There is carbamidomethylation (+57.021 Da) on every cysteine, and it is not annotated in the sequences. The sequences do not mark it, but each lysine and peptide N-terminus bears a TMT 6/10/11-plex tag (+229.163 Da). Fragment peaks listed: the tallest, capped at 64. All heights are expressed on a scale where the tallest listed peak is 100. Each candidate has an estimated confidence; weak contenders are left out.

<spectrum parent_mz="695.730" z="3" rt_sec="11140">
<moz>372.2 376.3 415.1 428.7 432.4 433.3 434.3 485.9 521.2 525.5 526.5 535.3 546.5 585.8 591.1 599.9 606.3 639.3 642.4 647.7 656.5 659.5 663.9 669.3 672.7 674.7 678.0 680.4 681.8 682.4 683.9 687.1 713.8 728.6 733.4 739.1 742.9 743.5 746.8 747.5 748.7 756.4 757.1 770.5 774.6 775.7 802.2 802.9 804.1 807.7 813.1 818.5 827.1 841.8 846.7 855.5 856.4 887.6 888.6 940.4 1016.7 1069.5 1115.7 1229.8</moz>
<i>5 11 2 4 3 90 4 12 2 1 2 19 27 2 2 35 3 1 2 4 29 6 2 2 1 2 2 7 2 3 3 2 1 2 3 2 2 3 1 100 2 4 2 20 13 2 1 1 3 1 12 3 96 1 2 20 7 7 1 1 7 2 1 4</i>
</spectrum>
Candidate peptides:
- DFNHINVELS[Formyl]LLGK (90%)
Calculated monoisotopic mass: 2084.1672 Da
Intensity explained: 68%
Source protein: Large ribosomal subunit protein uL6 (RPL9, P32969)
Residues: 37-50
Observed mass: 2084.168 Da
Stretches of unproven order: D1-N3
Fragment matches:
y1	376.3
y2	433.3
y3	546.5
y4	659.5
y5	774.6
y6	887.6
y7	1016.7
y8	1115.7
y9	1229.8
b3	606.3
b4	743.5
b4++	372.2
b5++	428.7
b6++	485.9
b7++	535.3
b8++	599.9
b9++	656.5
b11++	770.5
b12++	827.1
b13++	855.5
y2 M+1	434.3
y5 M+1	775.7
y6 M+1	888.6

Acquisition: This sample is of Homo sapiens origin. The sample: run type: fraction series; strain: Jurkat; material: cells; health: T-cell acute lymphoblastic leukemia cell line; time: 4 hours; tmt channels: vehicle (DMSO) x3, ALV1 1 µM, ALV2 1 µM; fraction: 14. Proteolysis was carried out with trypsin. The instrument in this experiment was Orbitrap Fusion Lumos; ions were fragmented by CID. Low-resolution MS/MS; allow 0.5 m/z on fragment masses.